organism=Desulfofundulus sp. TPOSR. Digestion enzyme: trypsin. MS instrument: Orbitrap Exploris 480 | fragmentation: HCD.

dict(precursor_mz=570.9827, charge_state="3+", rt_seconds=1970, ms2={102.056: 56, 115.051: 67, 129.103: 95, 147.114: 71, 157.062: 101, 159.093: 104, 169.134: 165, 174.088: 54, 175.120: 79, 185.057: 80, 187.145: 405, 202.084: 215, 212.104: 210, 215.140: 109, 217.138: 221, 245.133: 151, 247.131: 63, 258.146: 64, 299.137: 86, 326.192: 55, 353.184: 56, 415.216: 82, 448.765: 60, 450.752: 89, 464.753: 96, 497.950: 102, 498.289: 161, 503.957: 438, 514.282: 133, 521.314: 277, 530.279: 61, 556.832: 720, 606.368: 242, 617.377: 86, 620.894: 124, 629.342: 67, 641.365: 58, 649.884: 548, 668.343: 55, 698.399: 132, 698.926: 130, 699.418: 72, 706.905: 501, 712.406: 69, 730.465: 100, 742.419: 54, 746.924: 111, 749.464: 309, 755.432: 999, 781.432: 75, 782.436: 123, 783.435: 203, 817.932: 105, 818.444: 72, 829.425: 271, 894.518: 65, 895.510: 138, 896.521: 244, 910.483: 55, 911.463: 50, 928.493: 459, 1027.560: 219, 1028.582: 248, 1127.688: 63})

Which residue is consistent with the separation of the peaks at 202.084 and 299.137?
The step is 97.053; proline (P) has residue mass 97.053 and matches it.

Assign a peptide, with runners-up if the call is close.
SNPNSVAGALAGVLRER, 0.99

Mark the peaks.
102.056: imm. E, 174.088: a2, 175.120: y1, 185.057: b2-NH3, 202.084: b2, 212.104: internal NP, 258.146: internal SVA, 299.137: b3, 503.957: y15^3, 521.314: y10^2, 556.832: y11^2, 606.368: y12^2, 641.365: y13-NH3^2, 649.884: y13^2, 698.399: y14-NH3^2, 706.905: y14^2, 746.924: y15-NH3^2, 755.432: y15^2, 911.463: b10